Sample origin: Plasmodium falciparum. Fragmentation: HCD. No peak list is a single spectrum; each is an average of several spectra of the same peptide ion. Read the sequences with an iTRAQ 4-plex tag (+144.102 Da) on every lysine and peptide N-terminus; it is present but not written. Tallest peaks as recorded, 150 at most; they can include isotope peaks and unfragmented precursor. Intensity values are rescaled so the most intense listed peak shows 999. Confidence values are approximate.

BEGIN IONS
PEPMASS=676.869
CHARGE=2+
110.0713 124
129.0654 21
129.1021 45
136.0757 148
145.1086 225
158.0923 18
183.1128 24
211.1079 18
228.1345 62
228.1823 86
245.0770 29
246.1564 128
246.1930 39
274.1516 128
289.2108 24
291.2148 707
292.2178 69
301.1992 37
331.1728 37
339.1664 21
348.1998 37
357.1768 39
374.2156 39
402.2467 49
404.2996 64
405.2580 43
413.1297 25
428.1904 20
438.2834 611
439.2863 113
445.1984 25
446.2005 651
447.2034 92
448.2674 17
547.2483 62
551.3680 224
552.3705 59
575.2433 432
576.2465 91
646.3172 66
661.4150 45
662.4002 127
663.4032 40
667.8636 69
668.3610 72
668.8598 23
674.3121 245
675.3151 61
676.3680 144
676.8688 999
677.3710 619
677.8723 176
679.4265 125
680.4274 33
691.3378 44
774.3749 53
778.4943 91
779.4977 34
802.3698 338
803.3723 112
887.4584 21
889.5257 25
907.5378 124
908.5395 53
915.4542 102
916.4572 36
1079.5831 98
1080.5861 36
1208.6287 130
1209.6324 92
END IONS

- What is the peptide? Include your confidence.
    EGDEVQIFK (very strong)

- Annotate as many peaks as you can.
  y_1 291.21, y_2 438.28, y_3 551.37, y_4 679.43, y_5 778.49, y_6 907.54, y_8 1079.58, b_1 274.15, b_2 331.17, b_3 446.20, b_4 575.24, b_5 674.31, b_6 802.37, b_7 915.45, y_4-H2O 661.42, y_4-NH3 662.40, y_6-H2O 889.53, b_3-H2O 428.19, a_1 246.16, a_4 547.25, a_5 646.32, a_6 774.37, a_7 887.46, precursor-H2O(2+) 667.86, precursor-NH3(2+) 668.36, precursor(2+) 676.87, internal-VQ 228.13, internal-DE 245.08, internal-EVQ-H2O 339.17, internal-EVQ 357.18, cleaved tag 145.11, y_1 13C 292.22, y_2 13C 439.29, b_3 13C 447.20, y_3 13C 552.37, b_4 13C 576.25, y_4-NH3 13C 663.40, precursor-NH3(2+) 13C 668.86, b_5 13C 675.32, precursor(2+) 13C 677.37, precursor(2+) 13C2 677.87, y_4 13C 680.43, y_5 13C 779.50, b_6 13C 803.37, y_6 13C 908.54, b_7 13C 916.46, y_8 13C 1080.59

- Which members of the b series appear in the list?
  b1, b2, b3, b4, b5, b6 and b7.

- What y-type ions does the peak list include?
  y1, y2, y3, y4, y5, y6 and y8.

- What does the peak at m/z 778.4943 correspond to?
  m/z: 778.4943 | Ion: y_5 | Description: the last 5 residues (VQIFK), charge 1+